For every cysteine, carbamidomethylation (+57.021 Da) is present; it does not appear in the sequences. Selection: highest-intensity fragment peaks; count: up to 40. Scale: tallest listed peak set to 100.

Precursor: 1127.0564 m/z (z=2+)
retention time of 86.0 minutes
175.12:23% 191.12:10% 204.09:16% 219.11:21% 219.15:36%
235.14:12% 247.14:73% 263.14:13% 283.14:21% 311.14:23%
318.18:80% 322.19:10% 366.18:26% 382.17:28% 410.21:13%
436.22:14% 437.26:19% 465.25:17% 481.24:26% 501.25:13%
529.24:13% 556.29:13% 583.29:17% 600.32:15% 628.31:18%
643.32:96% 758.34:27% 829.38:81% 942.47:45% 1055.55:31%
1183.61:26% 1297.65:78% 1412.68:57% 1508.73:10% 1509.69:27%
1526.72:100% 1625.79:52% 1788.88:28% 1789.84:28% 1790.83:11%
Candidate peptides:
1. VFAFYVNN(deam)NQLIADSSFFR - 95%
Formula: C106H149N25O30; Monoisotopic mass: 2252.0902 Da; Error: +3.6 ppm; Backbone bonds with an ion: 16 of 18; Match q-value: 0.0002; Species: Dreissena polymorpha; Measured neutral mass: 2252.098 Da; Residues the ladder does not order: V1-F2, S16-F17
Ion assignments:
y1 +R	175.12
y2 +F	322.19
y4 +SF	556.29
y5 +S	643.32
y6 +D	758.34
y7 +A	829.38
y8 +I	942.47
y9 +L	1055.55
y10 +Q	1183.61
y11 +N	1297.65
y12 +N(deam)	1412.68
y13 +N	1526.72
y14 +V	1625.79
b2 +VF	247.14
b3 +A	318.18
b4 +F	465.25
b5 +Y	628.31
y13-NH3	1509.69
a2	219.15
a4	437.26
a5	600.32
int(FA-CO)	191.12
int(FA)	219.11
int(YV-CO)	235.14
int(YV)	263.14
int(FY-CO)	283.14
int(FY)	311.14
int(FAF)	366.18
int(AFY)	382.17
int(FYV)	410.21
int(AFYV)	481.24
int(FAFY)	529.24

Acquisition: Origin (species): Dreissena polymorpha. Digestion was done with trypsin. The experiment used Q Exactive HF as its mass spectrometer.